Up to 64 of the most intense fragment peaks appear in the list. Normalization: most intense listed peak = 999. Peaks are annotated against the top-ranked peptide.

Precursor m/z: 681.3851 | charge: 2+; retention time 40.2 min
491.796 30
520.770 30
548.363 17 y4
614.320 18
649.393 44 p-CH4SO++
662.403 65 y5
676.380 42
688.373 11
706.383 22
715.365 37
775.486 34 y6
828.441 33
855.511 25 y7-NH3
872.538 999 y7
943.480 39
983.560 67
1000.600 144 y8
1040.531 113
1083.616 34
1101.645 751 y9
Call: IM[+15.9949]TQPINLIFR, 99%
Mods: oxidation on M2; Molecular formula: C62H104N16O16S; Stretches of unproven order: I1-M2, L8-R11

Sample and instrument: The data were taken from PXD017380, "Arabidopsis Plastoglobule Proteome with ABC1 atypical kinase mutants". Species of origin: Arabidopsis thaliana. Conditions of this sample: strain: Col-0; time: 2.5 weeks growth; medium: soil, 16 hour photoperiod. The protease used was trypsin. Mass spectrometer used: Q Exactive.